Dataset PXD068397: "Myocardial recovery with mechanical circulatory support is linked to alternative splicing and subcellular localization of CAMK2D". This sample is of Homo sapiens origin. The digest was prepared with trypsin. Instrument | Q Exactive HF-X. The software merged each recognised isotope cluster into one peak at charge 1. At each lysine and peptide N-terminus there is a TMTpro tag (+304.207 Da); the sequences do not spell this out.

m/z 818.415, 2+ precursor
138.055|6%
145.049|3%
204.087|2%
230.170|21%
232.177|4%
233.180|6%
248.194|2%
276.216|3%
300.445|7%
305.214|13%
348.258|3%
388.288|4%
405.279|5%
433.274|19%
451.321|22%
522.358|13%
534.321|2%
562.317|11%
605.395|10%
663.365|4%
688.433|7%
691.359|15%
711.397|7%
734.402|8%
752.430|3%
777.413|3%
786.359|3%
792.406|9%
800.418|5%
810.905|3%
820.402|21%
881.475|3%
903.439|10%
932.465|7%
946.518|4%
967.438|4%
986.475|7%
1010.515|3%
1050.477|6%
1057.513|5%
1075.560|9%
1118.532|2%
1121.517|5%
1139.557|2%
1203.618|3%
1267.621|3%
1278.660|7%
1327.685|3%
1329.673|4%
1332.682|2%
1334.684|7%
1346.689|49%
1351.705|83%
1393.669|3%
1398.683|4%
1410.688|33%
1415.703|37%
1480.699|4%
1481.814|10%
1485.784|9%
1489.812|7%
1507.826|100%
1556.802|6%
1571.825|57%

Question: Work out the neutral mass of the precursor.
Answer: In daltons, 1634.815, from (m/z − 1.00728) × 2.

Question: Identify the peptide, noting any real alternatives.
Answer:
  QEEEM[+15.9949]M[+15.9949]AK (99%)

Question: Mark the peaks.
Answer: {"y1": 451.321, "b4": 820.402, "b1": 433.274, "b3": 691.359, "y2": 522.358, "tag ion": 305.214, "b2": 562.317, "y3-CH4SO": 605.395, "b5-CH4SO": 903.439, "a4": 792.406, "b6-CH4SO": 1050.477, "b7-CH4SO": 1121.517, "a1": 405.279, "b5": 967.438, "a3": 663.365, "y5-CH4SO": 881.475, "y4-CH4SO": 752.430, "y6-CH4SO": 1010.515, "a2": 534.321, "y7-CH4SO": 1139.557}

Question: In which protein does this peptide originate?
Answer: Myosin-9 (MYH9, P35579), residues 843 to 850.

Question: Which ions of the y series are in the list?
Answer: y1 and y2.

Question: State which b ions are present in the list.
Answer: b1, b2, b3, b4 and b5.